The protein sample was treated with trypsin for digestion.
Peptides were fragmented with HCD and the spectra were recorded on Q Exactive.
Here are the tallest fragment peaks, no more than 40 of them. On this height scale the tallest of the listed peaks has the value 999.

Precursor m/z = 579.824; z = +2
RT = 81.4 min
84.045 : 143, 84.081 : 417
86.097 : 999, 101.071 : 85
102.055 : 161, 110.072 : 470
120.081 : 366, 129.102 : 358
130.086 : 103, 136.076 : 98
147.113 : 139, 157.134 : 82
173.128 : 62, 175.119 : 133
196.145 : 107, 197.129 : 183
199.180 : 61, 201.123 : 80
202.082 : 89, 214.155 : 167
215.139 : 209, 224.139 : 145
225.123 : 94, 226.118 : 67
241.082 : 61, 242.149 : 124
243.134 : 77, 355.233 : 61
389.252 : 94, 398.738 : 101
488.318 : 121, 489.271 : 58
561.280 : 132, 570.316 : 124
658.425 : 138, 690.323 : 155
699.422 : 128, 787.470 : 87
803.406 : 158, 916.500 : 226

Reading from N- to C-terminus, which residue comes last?
Arginine, i.e. R.

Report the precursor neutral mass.
That works out to 1157.633 Da: (m/z − 1.00728) × 2.

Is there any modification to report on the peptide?
Modifications to report: none.

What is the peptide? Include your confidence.
ELEEGIVTLR (0.95)

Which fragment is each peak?
- y1, 175.119
- y3, 389.252
- y4, 488.318
- y6, 658.425
- y7, 787.470
- y8, 916.500
- b2, 243.134
- b2-H2O, 225.123
- a1, 102.055
- a2, 215.139
- imm. E-H2O, 84.045
- imm. L/I, 86.097

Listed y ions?
y1, y3, y4, y6, y7 and y8.